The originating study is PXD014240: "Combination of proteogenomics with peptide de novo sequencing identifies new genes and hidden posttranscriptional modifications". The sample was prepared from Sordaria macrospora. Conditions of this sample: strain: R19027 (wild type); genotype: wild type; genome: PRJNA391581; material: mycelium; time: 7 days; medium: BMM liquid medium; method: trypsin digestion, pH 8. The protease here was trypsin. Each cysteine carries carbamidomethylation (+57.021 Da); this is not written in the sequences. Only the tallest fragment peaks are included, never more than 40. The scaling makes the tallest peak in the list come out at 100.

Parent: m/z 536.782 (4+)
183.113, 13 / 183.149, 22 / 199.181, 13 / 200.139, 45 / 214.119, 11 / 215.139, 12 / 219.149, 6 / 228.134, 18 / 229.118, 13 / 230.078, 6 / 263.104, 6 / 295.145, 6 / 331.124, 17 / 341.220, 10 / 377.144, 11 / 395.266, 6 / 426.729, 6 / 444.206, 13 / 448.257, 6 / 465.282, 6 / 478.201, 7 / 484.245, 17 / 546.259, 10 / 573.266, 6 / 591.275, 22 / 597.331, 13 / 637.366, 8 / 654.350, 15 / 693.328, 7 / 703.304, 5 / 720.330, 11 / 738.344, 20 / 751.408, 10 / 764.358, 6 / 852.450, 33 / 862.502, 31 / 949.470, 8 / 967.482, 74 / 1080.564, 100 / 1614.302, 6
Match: LTNDFFVNLLDTNTAW[Trp->Kynurenin]KK
Estimated confidence: good
Modifications: oxidation to kynurenine on W16; Formula: C98H150N24O30; Bonds covered: 12 of 17
Assignments: 200.139 is internal NL-CO; 214.119 is internal VN; 215.139 is b2; 228.134 is internal NL; 229.118 is internal LD; 230.078 is internal ND; 263.104 is internal DF; 295.145 is internal FF; 331.124 is internal TND; 341.220 is internal NLL; 377.144 is internal NDF; 426.729 is y7^2; 444.206 is b4; 448.257 is y3-NH3; 465.282 is y3; 484.245 is y8^2; 573.266 is b5-H2O; 591.275 is b5; 597.331 is y10^2; 637.366 is y5; 654.350 is y11^2; 720.330 is b6-H2O; 738.344 is b6; 751.408 is y6; 852.450 is y7; 949.470 is y8-H2O; 967.482 is y8; 1080.564 is y9